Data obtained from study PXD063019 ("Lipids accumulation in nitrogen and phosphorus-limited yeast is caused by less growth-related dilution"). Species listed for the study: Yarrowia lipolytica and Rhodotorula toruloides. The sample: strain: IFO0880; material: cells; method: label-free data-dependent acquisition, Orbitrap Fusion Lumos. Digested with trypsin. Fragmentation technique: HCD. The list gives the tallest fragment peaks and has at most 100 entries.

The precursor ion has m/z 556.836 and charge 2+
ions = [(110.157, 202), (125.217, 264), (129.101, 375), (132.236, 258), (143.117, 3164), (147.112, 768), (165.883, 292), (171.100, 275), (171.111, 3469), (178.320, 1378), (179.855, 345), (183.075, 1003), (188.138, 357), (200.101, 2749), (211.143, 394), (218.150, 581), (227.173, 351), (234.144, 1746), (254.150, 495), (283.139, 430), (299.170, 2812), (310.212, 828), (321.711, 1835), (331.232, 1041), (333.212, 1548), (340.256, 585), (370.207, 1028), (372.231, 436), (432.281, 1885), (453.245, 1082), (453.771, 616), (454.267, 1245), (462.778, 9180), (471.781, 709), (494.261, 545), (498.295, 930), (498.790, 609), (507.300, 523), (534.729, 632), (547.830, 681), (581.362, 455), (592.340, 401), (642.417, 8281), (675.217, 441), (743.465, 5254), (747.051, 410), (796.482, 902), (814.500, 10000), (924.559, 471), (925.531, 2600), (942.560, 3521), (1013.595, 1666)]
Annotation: 129.10 y1-H2O, 143.12 a2, 147.11 y1, 171.11 b2, 200.10 internal-AQ, 211.14 internal-PI, 234.14 y2, 299.17 b3, 310.21 internal-PIV, 321.71 y6 2+, 333.21 y3, 370.21 b4, 372.23 y7 2+, 432.28 y4, 453.25 b5-H2O, 462.78 y9-H2O 2+, 471.78 y9 2+, 498.30 y10-H2O 2+, 498.79 y10-NH3 2+, 507.30 y10 2+, 547.83 precursor-H2O 2+, 642.42 y6, 743.47 y7, 796.48 y8-H2O, 814.50 y8, 924.56 y9-H2O, 925.53 y9-NH3, 942.56 y9, 1013.60 y10
Proposed peptides:
#1 VAQATPIVVSK: secure, 99%
Modifications: none | Elemental formula: C50H89N13O15 | Matched intensity: 85% | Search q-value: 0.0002 | Stretches of unproven order: P6-I7